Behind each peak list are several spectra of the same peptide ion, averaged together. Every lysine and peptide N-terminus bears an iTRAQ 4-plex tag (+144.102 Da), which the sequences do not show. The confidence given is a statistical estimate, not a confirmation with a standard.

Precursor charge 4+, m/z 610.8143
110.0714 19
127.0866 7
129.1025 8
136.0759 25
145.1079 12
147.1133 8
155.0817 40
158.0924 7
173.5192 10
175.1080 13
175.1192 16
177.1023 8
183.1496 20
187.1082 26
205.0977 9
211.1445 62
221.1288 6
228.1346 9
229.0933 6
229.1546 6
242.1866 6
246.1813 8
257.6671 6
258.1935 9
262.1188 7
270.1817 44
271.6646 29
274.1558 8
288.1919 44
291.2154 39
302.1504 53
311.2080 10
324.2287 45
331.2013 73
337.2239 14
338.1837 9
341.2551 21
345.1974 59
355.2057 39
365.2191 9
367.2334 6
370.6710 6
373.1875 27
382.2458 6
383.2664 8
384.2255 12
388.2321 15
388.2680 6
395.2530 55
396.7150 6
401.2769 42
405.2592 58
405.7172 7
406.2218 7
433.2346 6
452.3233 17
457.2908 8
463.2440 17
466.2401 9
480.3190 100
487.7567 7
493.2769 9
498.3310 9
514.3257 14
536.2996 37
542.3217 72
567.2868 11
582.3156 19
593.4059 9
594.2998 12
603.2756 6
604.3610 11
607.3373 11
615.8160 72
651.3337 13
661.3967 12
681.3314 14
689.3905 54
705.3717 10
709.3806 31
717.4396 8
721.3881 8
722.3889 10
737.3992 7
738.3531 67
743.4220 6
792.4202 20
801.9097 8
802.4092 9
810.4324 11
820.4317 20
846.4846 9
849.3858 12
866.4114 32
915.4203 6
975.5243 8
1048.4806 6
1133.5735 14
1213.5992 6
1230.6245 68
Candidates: {"LHFFMPGFAPLTAQGSQQYR": "very strong"}
Modifications: only the fixed ones
Formula: C111[13C]3H166N29[15N]O28S
Theoretical neutral mass: 2439.2280 Da
Share of listed intensity explained: 41%
Bonds covered: 13 of 19
Marked peaks: {"175.1192": "y1", "338.1837": "y2", "466.2401": "y3", "594.2998": "y4", "681.3314": "y5", "738.3531": "y6", "866.4114": "y7", "258.1935": "b1", "395.2530": "b2", "542.3217": "b3", "271.6646": "b3(2+)", "689.3905": "b4", "345.1974": "b4(2+)", "820.4317": "b5", "487.7567": "b7(2+)", "1133.5735": "b19(2+)", "158.0924": "y1-17", "849.3858": "y7-17", "567.2868": "y10-18(2+)", "1230.6245": "y11-18", "615.8160": "y11-18(2+)", "651.3337": "y12-18(2+)", "801.9097": "y15-18(2+)", "514.3257": "a3", "661.3967": "a4", "302.1504": "PGF internal", "373.1875": "PGFA internal", "110.0714": "imm(H)", "136.0759": "imm(Y)", "145.1079": "whole tag", "802.4092": "y15-18(2+) isotope"}

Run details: The sample comes from Plasmodium falciparum. MS/MS fragmentation: HCD.